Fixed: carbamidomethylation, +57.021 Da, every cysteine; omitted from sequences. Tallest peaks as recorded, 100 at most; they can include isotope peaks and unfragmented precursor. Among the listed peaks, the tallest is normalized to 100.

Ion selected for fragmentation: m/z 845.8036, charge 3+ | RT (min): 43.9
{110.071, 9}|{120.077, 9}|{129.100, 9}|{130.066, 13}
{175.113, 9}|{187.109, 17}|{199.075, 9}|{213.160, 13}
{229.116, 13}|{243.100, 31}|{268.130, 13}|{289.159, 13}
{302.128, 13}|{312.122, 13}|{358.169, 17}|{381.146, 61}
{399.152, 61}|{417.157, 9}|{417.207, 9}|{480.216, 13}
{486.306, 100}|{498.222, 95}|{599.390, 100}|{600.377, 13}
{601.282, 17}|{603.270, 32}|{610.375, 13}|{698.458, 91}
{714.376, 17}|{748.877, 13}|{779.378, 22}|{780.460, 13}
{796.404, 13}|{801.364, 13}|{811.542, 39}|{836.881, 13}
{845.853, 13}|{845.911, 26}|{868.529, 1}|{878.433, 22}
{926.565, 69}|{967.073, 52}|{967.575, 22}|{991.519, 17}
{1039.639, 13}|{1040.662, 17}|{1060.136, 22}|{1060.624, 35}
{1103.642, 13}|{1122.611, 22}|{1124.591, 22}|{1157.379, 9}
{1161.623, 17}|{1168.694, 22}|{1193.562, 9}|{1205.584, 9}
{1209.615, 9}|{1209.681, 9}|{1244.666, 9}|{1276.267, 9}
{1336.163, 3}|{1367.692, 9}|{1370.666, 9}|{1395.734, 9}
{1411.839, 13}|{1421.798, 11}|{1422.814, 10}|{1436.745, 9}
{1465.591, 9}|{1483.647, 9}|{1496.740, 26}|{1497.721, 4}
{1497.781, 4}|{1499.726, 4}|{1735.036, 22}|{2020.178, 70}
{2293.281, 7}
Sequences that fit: {"(+42.01)-AESSVSPTPLLKDELDIVIPTIR": 0.99}
Matched intensity: 62%; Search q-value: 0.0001; Protein's organism: Actinidia chinensis; Neutral mass: 2534.389 Da; Residues the ladder does not order: A1-E2, P7-T8, P9-L11, K12-D13, P20-R23
Annotation:
  486.31 y4+
  599.39 y5+
  698.46 y6+
  811.54 y7+
  926.57 y8+
  1039.64 y9+
  1168.69 y10+
  1411.84 y12+
  1735.04 y15+
  967.07 y17++
  2020.18 y18+
  1060.14 y19++
  1103.64 y20++
  2293.28 y21+
  243.10 b2+
  417.16 b4+
  603.27 b6+
  801.36 b8+
  1124.59 b11+
  1367.69 b13+
  1496.74 b14+
  748.88 b14++
  312.12 b3-H2O+
  399.15 b4-H2O+
  498.22 b5-H2O+
  796.40 b15-H2O++
  187.11 internal SV
  213.16 internal IV
  967.58 y17++ M+1

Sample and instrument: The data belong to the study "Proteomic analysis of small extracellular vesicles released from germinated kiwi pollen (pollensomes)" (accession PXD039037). organism=Actinidia chinensis. Extracellular vesicles (pollensomes) were isolated from the medium of kiwi pollen germinated in vitro and profiled by proteomics. The aim was to characterise the vesicle proteome and its markers such as ALIX homolog. EVs pelleted by ultracentrifugation (100000 g) from germination medium, lysed in RIPA, S-trap trypsin digestion, RP-HPLC (C18 microflow) on TripleTOF 6600+, data-dependent acquisition (Top 30). Recorded for this sample: material: extracellular vesicles from pollen; treatment: germinated pollen; medium: germination medium (10% sucrose, boric acid, calcium nitrate). Proteins were cut into peptides with trypsin. Which instrument? TripleTOF 6600.